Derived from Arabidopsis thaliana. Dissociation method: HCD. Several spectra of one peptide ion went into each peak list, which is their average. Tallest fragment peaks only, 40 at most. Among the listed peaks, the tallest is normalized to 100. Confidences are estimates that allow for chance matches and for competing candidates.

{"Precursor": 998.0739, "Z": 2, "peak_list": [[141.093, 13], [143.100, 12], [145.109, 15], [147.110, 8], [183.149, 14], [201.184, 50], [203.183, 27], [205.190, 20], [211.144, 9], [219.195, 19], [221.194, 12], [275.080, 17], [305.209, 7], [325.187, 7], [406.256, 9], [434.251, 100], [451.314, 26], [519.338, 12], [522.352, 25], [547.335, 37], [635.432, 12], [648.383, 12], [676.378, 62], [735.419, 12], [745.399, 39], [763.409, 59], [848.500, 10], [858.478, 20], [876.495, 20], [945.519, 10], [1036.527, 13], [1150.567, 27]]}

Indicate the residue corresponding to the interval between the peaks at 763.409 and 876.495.
A gap of 113.086 fits leucine or isoleucine (L/I), residue mass 113.084.

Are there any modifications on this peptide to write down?
Yes, the peptide carries an iTRAQ 8-plex tag on the N-terminus, carbamidomethylation on C6 and an iTRAQ 8-plex tag on K12.

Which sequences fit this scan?
- [+304.2054]-ELESIC[+57.0215]NPIIAK[+304.2054] (confident, 99%)

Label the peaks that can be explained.
y1 451.314
y2 522.352
y3 635.432
b1 434.251
b2 547.335
b3 676.378
b4 763.409
b5 876.495
b6 1036.527
b7 1150.567
b4-H2O 745.399
b5-H2O 858.478
a1 406.256
a2 519.338
a3 648.383
a4 735.419
a5 848.500
PI-CO internal 183.149
PI internal 211.144
C[+57.0215]N internal 275.080
NPI internal 325.187
intact tag 305.209

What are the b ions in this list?
b1, b2, b3, b4, b5, b6 and b7.